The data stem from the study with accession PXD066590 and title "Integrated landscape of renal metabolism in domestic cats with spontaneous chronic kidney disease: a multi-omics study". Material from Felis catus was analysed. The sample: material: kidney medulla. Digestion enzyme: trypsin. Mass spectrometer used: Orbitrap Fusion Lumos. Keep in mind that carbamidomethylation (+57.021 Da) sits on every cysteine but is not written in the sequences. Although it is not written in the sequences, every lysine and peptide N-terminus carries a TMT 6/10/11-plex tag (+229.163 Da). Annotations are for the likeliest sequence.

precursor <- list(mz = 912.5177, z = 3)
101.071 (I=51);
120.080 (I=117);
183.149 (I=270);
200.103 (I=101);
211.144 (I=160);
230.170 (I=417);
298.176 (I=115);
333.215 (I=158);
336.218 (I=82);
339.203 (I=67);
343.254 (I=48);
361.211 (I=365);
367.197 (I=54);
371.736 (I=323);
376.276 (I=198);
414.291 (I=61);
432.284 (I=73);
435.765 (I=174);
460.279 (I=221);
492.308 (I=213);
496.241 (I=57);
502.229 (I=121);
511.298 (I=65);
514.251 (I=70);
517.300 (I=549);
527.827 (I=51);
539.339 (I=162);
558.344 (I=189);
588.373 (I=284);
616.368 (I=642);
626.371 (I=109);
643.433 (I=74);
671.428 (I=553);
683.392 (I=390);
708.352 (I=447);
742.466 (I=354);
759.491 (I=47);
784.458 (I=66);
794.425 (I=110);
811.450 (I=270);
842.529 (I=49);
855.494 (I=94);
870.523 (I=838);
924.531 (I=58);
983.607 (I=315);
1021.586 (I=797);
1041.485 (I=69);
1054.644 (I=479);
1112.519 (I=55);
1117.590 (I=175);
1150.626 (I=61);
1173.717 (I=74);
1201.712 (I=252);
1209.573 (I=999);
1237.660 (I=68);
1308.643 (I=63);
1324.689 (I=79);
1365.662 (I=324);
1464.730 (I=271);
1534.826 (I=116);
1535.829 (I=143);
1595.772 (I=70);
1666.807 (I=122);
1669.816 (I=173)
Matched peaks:
376.276	y1+ +K
539.339	y2+ +Y
626.371	y3+ +S
683.392	y4+ +G
811.450	y5+ +Q
924.531	y6+ +I
1021.586	y7+ +P
511.298	y7++
1150.626	y8+ +E
1237.660	y9+ +S
1324.689	y10+ +S
1534.826	y12+ +PL
343.254	b1+ +L
414.291	b2+ +A
558.344	b4+ +SG
671.428	b5+ +L
742.466	b6+ +A
870.523	b7+ +Q
983.607	b8+ +L
1054.644	b9+ +A
1201.712	b10+ +F
794.425	y5-NH3+
643.433	a5+
842.529	a7+
1173.717	a10+
183.149	PL-CO internal
200.103	AQ internal
211.144	PL internal
298.176	PLS internal
339.203	PIQ internal
514.251	PLSSE internal
101.071	imm Q
120.080	imm F
230.170	whole tag
1535.829	y12+ iso1
Assignment: LASGLAQLAFPLSSEPIQGSYK
Confidence in the match: 0.99
Mods: only the fixed ones
Elemental formula: C120[13C]8H205N27[15N]2O36
Calculated mass: 2734.5311 Da
Error: +0.1 ppm
Share of listed intensity explained: 53%
Cleavages seen: 19 of 21
Protein's organism: Felis catus
Observed mass: 2734.531 Da
Residues whose order the peaks leave open: S3-G4, P11-L12